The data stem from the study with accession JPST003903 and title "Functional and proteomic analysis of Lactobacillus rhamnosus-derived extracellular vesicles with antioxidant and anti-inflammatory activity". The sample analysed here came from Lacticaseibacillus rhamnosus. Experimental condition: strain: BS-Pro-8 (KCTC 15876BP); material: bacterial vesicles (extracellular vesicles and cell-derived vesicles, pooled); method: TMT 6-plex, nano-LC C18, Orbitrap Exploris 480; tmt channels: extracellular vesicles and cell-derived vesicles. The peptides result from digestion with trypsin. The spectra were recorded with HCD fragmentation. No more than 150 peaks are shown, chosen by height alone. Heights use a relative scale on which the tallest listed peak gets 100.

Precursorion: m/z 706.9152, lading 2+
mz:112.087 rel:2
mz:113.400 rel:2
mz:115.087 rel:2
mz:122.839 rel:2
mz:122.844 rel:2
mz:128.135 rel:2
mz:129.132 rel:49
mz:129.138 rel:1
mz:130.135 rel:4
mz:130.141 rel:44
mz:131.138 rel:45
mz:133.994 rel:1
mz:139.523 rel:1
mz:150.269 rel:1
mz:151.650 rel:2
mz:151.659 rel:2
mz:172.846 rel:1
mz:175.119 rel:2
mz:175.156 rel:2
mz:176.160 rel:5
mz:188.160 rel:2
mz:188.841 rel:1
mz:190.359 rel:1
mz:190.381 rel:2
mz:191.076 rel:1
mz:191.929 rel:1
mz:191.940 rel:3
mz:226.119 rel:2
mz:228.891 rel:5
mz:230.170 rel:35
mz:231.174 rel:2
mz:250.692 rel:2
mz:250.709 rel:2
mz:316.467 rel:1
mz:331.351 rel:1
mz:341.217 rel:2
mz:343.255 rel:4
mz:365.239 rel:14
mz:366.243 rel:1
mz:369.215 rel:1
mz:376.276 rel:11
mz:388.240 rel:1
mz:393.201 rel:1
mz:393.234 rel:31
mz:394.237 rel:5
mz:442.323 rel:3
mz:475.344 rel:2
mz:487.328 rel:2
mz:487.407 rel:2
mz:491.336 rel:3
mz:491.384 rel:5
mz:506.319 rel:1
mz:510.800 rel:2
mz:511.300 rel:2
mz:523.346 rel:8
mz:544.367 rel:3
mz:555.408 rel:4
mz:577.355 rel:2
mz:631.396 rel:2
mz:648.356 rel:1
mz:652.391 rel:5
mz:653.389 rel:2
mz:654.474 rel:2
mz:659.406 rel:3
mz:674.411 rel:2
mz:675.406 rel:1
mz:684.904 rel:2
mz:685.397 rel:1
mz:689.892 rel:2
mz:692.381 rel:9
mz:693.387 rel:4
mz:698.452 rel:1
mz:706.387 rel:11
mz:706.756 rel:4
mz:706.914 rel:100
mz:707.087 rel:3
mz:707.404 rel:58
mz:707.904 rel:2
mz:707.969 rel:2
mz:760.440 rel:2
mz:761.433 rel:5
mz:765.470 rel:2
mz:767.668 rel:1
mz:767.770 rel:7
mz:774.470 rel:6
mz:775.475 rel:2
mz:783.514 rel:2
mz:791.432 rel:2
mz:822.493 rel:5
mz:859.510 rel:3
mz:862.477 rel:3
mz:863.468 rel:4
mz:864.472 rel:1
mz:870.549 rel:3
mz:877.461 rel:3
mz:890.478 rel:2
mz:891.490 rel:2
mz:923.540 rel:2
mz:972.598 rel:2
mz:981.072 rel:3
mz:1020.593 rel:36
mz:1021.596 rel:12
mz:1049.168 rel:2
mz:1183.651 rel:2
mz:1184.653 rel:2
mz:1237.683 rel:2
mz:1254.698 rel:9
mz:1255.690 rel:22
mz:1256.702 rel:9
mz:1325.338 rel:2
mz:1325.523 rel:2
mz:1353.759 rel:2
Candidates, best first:
1. (+229.16)-YPTGIEFK(+229.16)	firm
Mods: a TMT 6/10/11-plex tag on the N-terminus and a TMT 6/10/11-plex tag on K8 | Calculated mass: 1411.8117 Da | Precursor error: +2.9 ppm | Share of listed intensity explained: 59% | Bonds covered: 7 of 7 | Order not fixed by the main ion series: none
Annotation:
706.914 precursor²⁺
129.132 tag reporter
131.138 tag reporter
130.141 tag reporter
1020.593 y_7
230.170 tag ion
393.234 b_1
365.239 a_1
1021.596 y_7+i
376.276 y_1
523.346 y_2
652.391 y_3
394.237 b_1+i
822.493 y_5
761.433 b_5
130.135 tag reporter
923.540 y_6
765.470 y_4
890.478 b_6
231.174 tag ion+i
510.800 y_7²⁺
511.300 y_7²⁺+i
128.135 tag reporter
653.389 y_3+i
129.138 tag reporter
506.319 y_2-NH3
648.356 b_4
369.215 int PTGI
366.243 a_1+i
Probable co-eluting peptide: (+229.16)-LVIVESPAK(+229.16) [z=2] - b_2 442.323, y_3 544.367, b_3 555.408, y_4 631.396, b_4 654.474, y_5 760.440, b_5 783.514, y_6 859.510, b_6 870.549, y_7 972.598